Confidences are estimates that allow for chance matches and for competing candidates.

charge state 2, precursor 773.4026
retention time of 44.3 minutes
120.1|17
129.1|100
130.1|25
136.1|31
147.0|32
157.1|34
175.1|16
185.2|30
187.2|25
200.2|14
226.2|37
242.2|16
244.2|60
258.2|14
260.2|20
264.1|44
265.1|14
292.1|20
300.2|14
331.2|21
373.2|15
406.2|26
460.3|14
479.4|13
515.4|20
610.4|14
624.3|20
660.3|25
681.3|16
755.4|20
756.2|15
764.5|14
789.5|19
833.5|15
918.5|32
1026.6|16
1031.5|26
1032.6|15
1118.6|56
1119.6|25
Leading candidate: AIDKSIEEAEEAIK (99%)
Modifications: none; Molecular formula: C66H112N16O26; Precursor error: -1.8 ppm; Bond coverage: 12 of 13; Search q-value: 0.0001; Organism: Exaiptasia diaphana; Stretches of unproven order: A1-I2
Fragment annotation:
- 129.1: y1-H2O
- 147.0: y1
- 157.1: a2
- 185.2: b2
- 242.2: y2-H2O
- 260.2: y2
- 300.2: b3
- 331.2: y3
- 460.3: y4
- 479.4: b9++
- 515.4: b5
- 610.4: b6-H2O
- 660.3: y6
- 681.3: y12++
- 764.5: precursor-H2O++
- 789.5: y7
- 918.5: y8
- 1031.5: y9
- 1032.6: y9 13C
- 1118.6: y10
- 1119.6: y10 13C

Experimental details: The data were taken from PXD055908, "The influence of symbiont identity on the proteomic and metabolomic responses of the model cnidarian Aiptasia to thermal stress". The specimen is from Exaiptasia diaphana. Digestion of the proteins employed trypsin. Measured on Orbitrap Fusion Lumos (HCD). Fragment masses are of low resolution, good to about 0.5 m/z.